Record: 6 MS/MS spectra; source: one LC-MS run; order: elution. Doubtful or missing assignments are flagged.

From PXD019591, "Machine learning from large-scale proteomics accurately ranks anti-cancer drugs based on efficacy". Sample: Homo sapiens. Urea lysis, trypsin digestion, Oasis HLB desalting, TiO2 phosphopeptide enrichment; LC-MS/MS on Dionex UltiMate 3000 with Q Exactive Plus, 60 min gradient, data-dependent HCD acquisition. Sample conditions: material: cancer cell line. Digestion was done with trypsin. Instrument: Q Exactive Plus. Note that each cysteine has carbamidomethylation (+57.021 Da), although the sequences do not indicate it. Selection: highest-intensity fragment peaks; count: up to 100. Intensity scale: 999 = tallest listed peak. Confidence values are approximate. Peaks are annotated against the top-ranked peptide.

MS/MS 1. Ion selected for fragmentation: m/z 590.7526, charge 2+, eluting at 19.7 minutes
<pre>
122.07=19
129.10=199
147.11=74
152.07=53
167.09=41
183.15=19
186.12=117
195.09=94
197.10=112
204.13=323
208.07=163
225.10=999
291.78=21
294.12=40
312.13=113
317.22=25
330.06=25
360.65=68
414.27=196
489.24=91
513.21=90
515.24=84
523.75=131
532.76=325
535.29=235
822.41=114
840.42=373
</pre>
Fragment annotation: 147.11 is y1; 204.13 is y2; 317.22 is y3; 414.27 is y4; 225.10 is b2; 312.13 is b3; 513.21 is b5; 129.10 is y1-H2O; 186.12 is y2-H2O; 294.12 is b3-H2O; 197.10 is a2
Possible identities:
1) SHSSNSS[+79.9663]PIGK	fair, 75%
2) SHSSNS[+79.9663]SPIGK	speculative, 20%
Localization is not certain.

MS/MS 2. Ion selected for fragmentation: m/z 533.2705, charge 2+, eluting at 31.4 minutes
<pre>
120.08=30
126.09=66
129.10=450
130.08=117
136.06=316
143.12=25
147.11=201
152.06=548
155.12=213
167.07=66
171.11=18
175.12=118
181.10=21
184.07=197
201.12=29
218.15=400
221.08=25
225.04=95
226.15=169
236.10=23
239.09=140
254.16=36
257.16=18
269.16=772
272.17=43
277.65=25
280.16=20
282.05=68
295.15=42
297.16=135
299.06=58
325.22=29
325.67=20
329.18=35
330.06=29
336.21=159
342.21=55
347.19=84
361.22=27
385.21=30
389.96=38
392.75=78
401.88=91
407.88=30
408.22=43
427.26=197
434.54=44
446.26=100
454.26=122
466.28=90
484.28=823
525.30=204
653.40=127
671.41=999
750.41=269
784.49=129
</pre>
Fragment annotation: 147.11 is y1; 218.15 is y2; 347.19 is y3; 446.26 is y4; 671.41 is y6; 336.21 is y6++; 784.49 is y7; 392.75 is y7++; 282.05 is b3; 129.10 is y1-H2O; 130.08 is y1-NH3; 201.12 is y2-NH3; 329.18 is y3-H2O; 653.40 is y6-H2O; 427.26 is y8-H3PO4++; 184.07 is b3-H3PO4; 297.16 is b4-H3PO4; 750.41 is b8-H3PO4; 484.28 is precursor-H3PO4++; 226.15 is internal PK; 325.22 is internal PKV; 454.26 is internal PKVE; 525.30 is internal PKVEA
Possible identities:
1) GGS[+79.9663]LPKVEAK	firm, 99%
Monoisotopic mass: 1064.5267 Da
Bonds covered: 6 of 9
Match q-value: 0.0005

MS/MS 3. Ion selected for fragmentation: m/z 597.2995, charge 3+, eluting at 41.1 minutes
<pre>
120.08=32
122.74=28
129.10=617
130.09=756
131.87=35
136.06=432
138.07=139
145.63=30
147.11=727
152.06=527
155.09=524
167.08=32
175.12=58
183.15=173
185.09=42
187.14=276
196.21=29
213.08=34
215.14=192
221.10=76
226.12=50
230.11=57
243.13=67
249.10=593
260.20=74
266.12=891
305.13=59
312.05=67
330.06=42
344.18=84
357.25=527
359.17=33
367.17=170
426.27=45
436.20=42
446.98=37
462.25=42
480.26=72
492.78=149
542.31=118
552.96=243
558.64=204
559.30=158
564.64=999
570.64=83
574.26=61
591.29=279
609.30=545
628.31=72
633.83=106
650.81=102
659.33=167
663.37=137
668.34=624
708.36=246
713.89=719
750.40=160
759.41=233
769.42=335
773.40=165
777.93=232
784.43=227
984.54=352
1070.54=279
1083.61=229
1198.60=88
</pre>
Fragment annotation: 147.11 is y1; 260.20 is y2; 357.25 is y3; 591.29 is y10++; 266.12 is b2; 367.17 is b3; 480.26 is b4; 609.30 is b5; 633.83 is b11++; 129.10 is y1-H2O; 130.09 is y1-NH3; 426.27 is y4-H3PO4; 784.43 is y7-H3PO4; 984.54 is y9-H3PO4; 492.78 is y9-H3PO4++; 1083.61 is y10-H3PO4; 542.31 is y10-H3PO4++; 663.37 is y12-H3PO4++; 713.89 is y13-H3PO4++; 777.93 is y14-H3PO4++; 249.10 is b2-NH3; 462.25 is b4-H2O; 668.34 is b12-H3PO4++; 773.40 is b14-H3PO4++; 564.64 is precursor-H3PO4+++; 187.14 is internal TL-CO; 215.14 is internal TL; 230.11 is internal QT; 243.13 is internal LE; 344.18 is internal TLE; 359.17 is internal SRD
Possible identities:
1) HQTLEVSLSRDS[+79.9663]PLK	firm, 98%
Monoisotopic mass: 1788.8771 Da
Bonds covered: 8 of 14
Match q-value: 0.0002

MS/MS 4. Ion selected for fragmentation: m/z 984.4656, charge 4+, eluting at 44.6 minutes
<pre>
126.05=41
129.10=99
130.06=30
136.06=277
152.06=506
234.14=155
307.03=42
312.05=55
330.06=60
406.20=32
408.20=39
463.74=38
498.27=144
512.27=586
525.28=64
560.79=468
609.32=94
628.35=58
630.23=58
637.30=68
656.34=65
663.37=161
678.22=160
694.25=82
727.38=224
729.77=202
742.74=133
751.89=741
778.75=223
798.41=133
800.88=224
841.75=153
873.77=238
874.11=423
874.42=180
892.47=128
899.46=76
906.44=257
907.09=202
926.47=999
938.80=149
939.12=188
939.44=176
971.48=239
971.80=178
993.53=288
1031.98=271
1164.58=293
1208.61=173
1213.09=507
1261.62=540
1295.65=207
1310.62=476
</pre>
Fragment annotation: 800.88 is y17++; 406.20 is b3; 656.34 is b5; 727.38 is b6; 798.41 is b7; 926.47 is b9; 463.74 is b9++; 512.27 is b10++; 560.79 is b11++; 609.32 is b12++; 751.89 is y17-H3PO4++; 1310.62 is y28-H3PO4++; 628.35 is a5
Possible identities:
1) LYELHAAGAPPPPPPGHAPAPES[+79.9663]PRPGSGSGS[+79.9663]GPGLAPAR	speculative, 35%
2) LYELHAAGAPPPPPPGHAPAPES[+79.9663]PRPGSGS[+79.9663]GSGPGLAPAR	speculative, 15%
3) LYELHAAGAPPPPPPGHAPAPES[+79.9663]PRPGS[+79.9663]GSGSGPGLAPAR	speculative, 10%
Localization is not certain.

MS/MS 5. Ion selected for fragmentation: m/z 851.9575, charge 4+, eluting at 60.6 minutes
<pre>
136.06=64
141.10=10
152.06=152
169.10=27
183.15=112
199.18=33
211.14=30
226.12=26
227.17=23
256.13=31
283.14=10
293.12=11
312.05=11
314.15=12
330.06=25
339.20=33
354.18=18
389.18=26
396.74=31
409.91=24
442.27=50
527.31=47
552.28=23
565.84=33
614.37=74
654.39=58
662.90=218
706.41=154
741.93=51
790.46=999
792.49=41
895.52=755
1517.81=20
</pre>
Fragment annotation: 792.49 is y7; 396.74 is y7++; 565.84 is y10++; 614.37 is y11++; 409.91 is y11+++; 662.90 is y12++; 442.27 is y12+++; 706.41 is y13++; 741.93 is y14++; 790.46 is y15++; 527.31 is y15+++; 895.52 is y17++; 227.17 is b2; 199.18 is a2; 141.10 is internal PA-CO; 169.10 is internal PA; 183.15 is internal PL-CO; 211.14 is internal PL; 226.12 is internal PQ; 256.13 is internal PAS; 283.14 is internal GPQ; 339.20 is internal PLQ; 354.18 is internal PQQ
Possible identities:
1) ILEGPQQSLSGS[+79.9663]PLQPIPASPPPQIPPGLRPR	tentative, 60%
2) ILEGPQQS[+79.9663]LSGSPLQPIPASPPPQIPPGLRPR	speculative, 15%
3) ILEGPQQSLS[+79.9663]GSPLQPIPASPPPQIPPGLRPR	speculative, 15%
Localization is not certain.

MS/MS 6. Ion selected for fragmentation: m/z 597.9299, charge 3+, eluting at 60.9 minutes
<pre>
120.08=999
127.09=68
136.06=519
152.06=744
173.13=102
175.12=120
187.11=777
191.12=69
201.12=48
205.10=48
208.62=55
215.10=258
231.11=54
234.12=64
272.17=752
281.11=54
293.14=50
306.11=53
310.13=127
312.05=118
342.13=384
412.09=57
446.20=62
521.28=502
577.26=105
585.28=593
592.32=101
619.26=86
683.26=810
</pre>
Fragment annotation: 175.12 is y1; 272.17 is y2; 683.26 is y5; 342.13 is y5++; 215.10 is b2; 577.26 is b5; 585.28 is y5-H3PO4; 619.26 is y5-CH4SO; 293.14 is y5-H3PO4++; 310.13 is y5-CH4SO++; 187.11 is a2; 173.13 is internal VT-CO; 201.12 is internal VT; 205.10 is internal GF; 412.09 is internal PM[+15.9949]S[+79.9663]; 120.08 is imm(F)
Possible identities:
1) DVTNFTVGGFAPM[+15.9949]S[+79.9663]PR	good, 90%
Monoisotopic mass: 1790.7699 Da
Bonds covered: 5 of 15
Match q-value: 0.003